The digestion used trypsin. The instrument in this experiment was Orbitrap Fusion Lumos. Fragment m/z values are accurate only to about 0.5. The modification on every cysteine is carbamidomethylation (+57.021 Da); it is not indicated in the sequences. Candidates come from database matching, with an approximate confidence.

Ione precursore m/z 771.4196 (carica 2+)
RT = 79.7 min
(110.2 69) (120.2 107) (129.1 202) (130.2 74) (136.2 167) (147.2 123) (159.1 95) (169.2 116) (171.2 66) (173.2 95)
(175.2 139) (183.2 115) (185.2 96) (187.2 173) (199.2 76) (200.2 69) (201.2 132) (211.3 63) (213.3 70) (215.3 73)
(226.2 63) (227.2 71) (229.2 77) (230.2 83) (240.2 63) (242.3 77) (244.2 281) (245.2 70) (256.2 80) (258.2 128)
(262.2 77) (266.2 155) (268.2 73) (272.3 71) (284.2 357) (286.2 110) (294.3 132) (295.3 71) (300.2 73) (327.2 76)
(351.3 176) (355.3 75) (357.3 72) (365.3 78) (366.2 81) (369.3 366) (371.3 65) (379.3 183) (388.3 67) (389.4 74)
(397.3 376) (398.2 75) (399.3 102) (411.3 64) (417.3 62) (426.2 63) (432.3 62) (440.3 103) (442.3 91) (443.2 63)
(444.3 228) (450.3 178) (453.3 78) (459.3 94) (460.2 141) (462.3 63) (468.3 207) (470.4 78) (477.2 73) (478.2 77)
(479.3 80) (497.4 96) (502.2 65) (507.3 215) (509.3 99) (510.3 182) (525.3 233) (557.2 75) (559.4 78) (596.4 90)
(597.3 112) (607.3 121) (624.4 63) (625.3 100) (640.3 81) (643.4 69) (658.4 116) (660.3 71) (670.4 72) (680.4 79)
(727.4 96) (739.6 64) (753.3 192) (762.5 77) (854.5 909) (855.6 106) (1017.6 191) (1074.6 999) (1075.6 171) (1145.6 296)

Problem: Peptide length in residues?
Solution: A total of 15 residues.

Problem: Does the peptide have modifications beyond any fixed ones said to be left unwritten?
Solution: Yes. Modification(s): acetylation on the N-terminus.

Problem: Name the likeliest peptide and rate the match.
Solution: [Acetyl]-SGPLAGYPVVDLGVR
Confidence: fairly high

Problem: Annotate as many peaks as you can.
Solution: imm Y 136.2 | a2 159.1 | b2-18 169.2 | y1 175.2 | b2 187.2 | a3 or y2-18 256.2 | b3-18 266.2 | b3 284.2 | a4 369.3 | b4-18 379.3 | b4 397.3 | b4 13C 398.2 | y4-18 426.2 | a5 440.3 | y4 444.3 | b5-18 450.3 | b5 468.3 | b6-18 507.3 | y9^2 509.3 | b6 525.3 | y5 559.4 | y6 658.4 | b7-18 670.4 | y7-18 739.6 | precursor-18^2 762.5 | y8 854.5 | y8 13C 855.6 | y9 1017.6 | y10 1074.6 | y10 13C 1075.6 | y11 1145.6

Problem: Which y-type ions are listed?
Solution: y1, y4, y5, y6, y8, y9, y10 and y11.

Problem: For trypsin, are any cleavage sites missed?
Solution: There are none.